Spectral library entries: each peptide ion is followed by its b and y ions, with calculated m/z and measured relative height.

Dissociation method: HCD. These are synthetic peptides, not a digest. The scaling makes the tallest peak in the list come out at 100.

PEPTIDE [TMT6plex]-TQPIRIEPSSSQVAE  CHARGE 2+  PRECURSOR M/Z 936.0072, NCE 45
148.060 33 y1+
219.098 27 y2+
318.166 1 y3+
331.218 60 b1+
459.276 100 b2+
534.324 27 b7++
556.329 6 b3+
582.851 3 b8++
626.367 6 b9++
669.413 21 b4+
669.883 8 b10++
713.399 9 b11++
777.428 9 b12++
825.514 6 b5+
938.598 2 b6+
1067.641 11 b7+
1202.601 1 y11+
1251.726 1 b9+
1338.758 1 b10+
1412.738 2 y13+
1425.790 2 b11+

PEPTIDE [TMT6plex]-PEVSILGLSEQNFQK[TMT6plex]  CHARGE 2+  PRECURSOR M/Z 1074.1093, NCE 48
327.223 3 b1+
376.276 22 y1+
456.266 100 b2+
504.334 11 y2+
555.334 39 b3+
642.366 58 b4+
651.403 5 y3+
755.450 15 b5+
765.446 3 y4+
868.534 8 b6+
893.504 1 y5+
925.556 10 b7+

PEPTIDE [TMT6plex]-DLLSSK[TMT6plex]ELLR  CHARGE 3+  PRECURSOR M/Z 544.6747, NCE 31
175.119 62 y1+
288.203 3 y2+
345.197 18 b1+
401.287 22 y3+
444.297 3 y5++
458.281 10 b2+
530.330 10 y4+
531.329 10 y7++
551.847 17 b6++
571.365 11 b3+
587.871 10 y8++
616.369 93 b7++
644.414 38 y9++
658.397 6 b4+
672.911 79 b8++
729.453 100 b9++

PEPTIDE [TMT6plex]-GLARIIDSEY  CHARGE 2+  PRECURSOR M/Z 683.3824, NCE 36
182.081 8 y1+
287.192 3 b1+
311.124 1 y2+
370.753 3 b5++
400.276 5 b2+
427.295 6 b6++
471.313 6 b3+
484.808 100 b7++
528.324 8 b8++
592.845 23 b9++
627.414 1 b4+
740.498 1 b5+
853.582 1 b6+
895.452 1 y7+
966.489 4 y8+
968.609 4 b7+
1055.641 2 b8+
1079.573 2 y9+
1184.684 2 b9+

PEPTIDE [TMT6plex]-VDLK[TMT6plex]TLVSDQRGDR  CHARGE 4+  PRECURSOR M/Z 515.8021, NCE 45
175.119 58 y1+
252.138 4 y4++
290.146 5 y2+
316.167 100 y5++
329.239 11 b1+
347.167 33 y3+
444.266 38 b2+
457.807 20 b4++
508.331 19 b5++
539.648 2 y12+++
557.350 7 b3+
564.873 7 b6++
573.797 1 y10++
614.407 3 b7++
629.363 2 b13+++
631.327 1 y5+
657.924 1 b8++
715.437 5 b9++
866.481 1 y13++

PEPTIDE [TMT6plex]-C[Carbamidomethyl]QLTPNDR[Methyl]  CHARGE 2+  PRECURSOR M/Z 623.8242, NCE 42
189.135 100 y1+
390.201 34 b1+
515.257 17 y4+
518.259 47 b2+
616.305 9 y5+
631.344 28 b3+
729.389 7 y6+
732.391 29 b4+
857.448 3 y7+
1058.514 4 b7+

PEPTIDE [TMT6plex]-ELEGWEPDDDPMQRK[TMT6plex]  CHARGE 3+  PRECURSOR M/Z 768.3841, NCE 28
359.213 12 b1+
376.276 12 y1+
396.242 1 y4++
444.768 100 y5++
472.297 6 b2+
502.281 11 y6++
559.795 8 y7++
601.339 9 b3+
658.361 9 b4+
665.835 8 y9++
844.440 9 b5+
851.906 4 y12++
888.529 8 y5+
916.428 2 y13++
972.970 1 y14++
973.483 20 b6+
1003.556 1 y6+
1118.583 1 y7+
1185.562 4 b8+
1300.589 6 b9+
1330.662 4 y9+
1415.616 14 b10+

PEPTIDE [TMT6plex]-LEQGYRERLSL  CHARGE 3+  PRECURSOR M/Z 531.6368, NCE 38
132.102 30 y1+
219.134 37 y2+
343.254 37 b1+
472.297 100 b2+
488.774 15 b6++
497.277 8 y8++
553.296 15 b7++
561.307 59 y9++
600.355 17 b3+
617.362 30 y5+
625.828 21 y10++
631.346 6 b8++
657.377 44 b4+
820.440 6 b5+
976.541 15 b6+
1105.584 2 b7+

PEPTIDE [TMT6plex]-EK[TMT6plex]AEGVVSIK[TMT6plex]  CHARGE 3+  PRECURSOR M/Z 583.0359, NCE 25
338.234 3 y4++
358.739 6 b2++
359.213 5 b1+
376.276 32 y1+
394.258 6 b3++
458.779 58 b4++
487.290 15 b5++
489.360 17 y2+
536.824 83 b6++
576.392 61 y3+
586.358 100 b7++
629.874 35 b8++
675.460 45 y4+
686.416 18 b9++
694.948 9 y9++
774.529 5 y5+
831.550 27 y6+
960.593 5 y7+
1072.640 5 b6+

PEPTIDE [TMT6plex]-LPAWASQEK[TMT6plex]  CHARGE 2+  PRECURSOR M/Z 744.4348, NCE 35
343.254 100 b1+
376.276 26 y1+
440.307 5 b2+
489.266 2 y6++
505.318 16 y2+
511.344 14 b3+
573.311 9 y8++
633.377 12 y3+
697.423 9 b4+
720.409 31 y4+
768.461 7 b5+
791.446 25 y5+
855.493 2 b6+
977.525 11 y6+
983.551 2 b7+
1048.562 5 y7+
1112.594 2 b8+
1145.615 48 y8+

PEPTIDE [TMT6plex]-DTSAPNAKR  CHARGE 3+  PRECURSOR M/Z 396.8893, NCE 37
175.119 77 y1+
293.177 13 y5++
303.214 14 y2+
345.197 30 b1+
374.251 33 y3+
446.245 59 b2+
488.294 66 y4+
533.277 100 b3+
585.347 72 y5+
604.314 42 b4+

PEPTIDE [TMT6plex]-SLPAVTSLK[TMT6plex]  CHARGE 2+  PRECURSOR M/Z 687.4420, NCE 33
317.202 58 b1+
376.276 27 y1+
430.286 100 b2+
472.803 5 y7++
489.360 8 y2+
527.339 2 b3+
529.345 3 y8++
576.392 12 y3+
598.376 10 b4+
677.440 19 y4+
697.445 10 b5+
776.508 5 y5+
798.492 4 b6+
847.545 3 y6+
885.524 2 b7+
944.598 40 y7+
998.608 2 b8+
1057.682 4 y8+